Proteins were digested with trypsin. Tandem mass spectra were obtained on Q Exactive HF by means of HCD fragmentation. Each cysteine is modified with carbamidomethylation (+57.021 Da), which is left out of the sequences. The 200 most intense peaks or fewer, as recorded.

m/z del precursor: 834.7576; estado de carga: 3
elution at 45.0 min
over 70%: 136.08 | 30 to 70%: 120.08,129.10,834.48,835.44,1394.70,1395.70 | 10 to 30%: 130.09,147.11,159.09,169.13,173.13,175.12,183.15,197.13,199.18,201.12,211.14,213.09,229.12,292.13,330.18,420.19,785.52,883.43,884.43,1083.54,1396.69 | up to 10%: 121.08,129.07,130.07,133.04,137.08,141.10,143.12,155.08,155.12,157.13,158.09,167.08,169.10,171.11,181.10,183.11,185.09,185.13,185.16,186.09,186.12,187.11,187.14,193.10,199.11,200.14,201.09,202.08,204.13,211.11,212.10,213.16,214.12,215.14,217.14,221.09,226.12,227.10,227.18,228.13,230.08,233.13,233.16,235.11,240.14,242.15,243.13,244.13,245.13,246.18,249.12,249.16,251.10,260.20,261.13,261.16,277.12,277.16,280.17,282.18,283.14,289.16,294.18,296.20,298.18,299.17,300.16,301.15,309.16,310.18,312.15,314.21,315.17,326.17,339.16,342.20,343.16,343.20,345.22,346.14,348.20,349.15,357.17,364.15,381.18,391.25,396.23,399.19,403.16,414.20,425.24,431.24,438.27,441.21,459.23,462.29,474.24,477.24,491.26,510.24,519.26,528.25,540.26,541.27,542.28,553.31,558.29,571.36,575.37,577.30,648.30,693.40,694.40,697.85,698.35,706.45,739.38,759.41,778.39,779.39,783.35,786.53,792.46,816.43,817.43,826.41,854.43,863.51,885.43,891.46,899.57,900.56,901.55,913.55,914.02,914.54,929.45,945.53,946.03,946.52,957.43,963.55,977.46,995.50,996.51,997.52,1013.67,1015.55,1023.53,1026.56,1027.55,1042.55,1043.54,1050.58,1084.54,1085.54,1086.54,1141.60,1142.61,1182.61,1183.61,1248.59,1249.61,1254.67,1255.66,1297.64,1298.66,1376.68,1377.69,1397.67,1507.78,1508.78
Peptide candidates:
* AGYQVEFSLLPDVSIGSWDKYK | confident, 99%
Modifications: none | Error: +1.2 ppm | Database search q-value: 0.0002 | Order not shown by the fragments: A1-G2, F7-L9
Interpreted peaks:
| m/z | ion |
|---|---|
| 120.08 | Imm-F |
| 121.08 | Imm-F isotope |
| 129.07 | b2 |
| 129.10 | y1-18 |
| 130.09 | y1-17 |
| 136.08 | Imm-Y |
| 137.08 | Imm-Y isotope |
| 147.11 | y1 |
| 159.09 | Imm-W |
| 277.16 | y4^2 |
| 292.13 | b3 |
| 296.20 | SLL-18 internal |
| 310.18 | y2 |
| 312.15 | PDV internal |
| 314.21 | SLL internal |
| 326.17 | LPD internal |
| 349.15 | GYQ internal |
| 364.15 | EFS internal |
| 420.19 | b4 |
| 425.24 | LPDV internal |
| 438.27 | y3 |
| 477.24 | EFSL internal |
| 491.26 | a5 |
| 519.26 | b5 |
| 648.30 | b6 |
| 697.85 | y12^2 |
| 698.35 | y12^2 isotope |
| 739.38 | y5 |
| 826.41 | y6 |
| 883.43 | y7 |
| 884.43 | y7 isotope |
| 885.43 | y7 2nd isotope |
| 996.51 | y8 |
| 997.52 | y8 isotope |
| 1083.54 | y9 |
| 1084.54 | y9 isotope |
| 1085.54 | y9 2nd isotope |
| 1086.54 | y9 3rd isotope |
| 1182.61 | y10 |
| 1183.61 | y10 isotope |
| 1297.64 | y11 |
| 1376.68 | y12-18 |
| 1377.69 | y12-18 isotope |
| 1394.70 | y12 |
| 1395.70 | y12 isotope |
| 1396.69 | y12 2nd isotope |
| 1507.78 | y13 |
| 1508.78 | y13 isotope |